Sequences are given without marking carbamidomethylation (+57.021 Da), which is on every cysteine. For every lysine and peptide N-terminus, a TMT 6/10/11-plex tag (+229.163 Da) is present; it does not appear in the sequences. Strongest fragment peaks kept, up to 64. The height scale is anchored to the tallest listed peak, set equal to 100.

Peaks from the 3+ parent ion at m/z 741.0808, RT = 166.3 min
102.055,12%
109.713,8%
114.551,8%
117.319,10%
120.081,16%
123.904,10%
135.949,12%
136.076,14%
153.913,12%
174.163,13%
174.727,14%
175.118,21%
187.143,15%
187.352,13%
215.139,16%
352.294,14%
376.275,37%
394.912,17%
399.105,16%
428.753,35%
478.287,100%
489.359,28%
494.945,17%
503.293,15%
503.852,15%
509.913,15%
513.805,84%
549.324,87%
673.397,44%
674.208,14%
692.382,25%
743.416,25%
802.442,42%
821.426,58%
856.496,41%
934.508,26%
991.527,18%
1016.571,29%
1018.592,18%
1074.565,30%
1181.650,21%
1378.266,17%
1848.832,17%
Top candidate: SIFDEIGTITLEGISQIR (confidence 99%)
Theoretical neutral mass: 2220.2205 Da
Share of listed intensity explained: 31%
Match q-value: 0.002
Species: Felis catus
Observed mass: 2220.221 Da
Fragment ions:
y1	175.118
y4	503.293
y6	673.397
y7	802.442
y9	1016.571
b4	692.382
b5	821.426
b6	934.508
b7	991.527
b8-H2O	1074.565
imm. E	102.055
imm. F	120.081

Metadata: Sample species: Felis catus. The sample: material: kidney medulla. Digestion: trypsin. Mass spectrometer used: Orbitrap Fusion Lumos.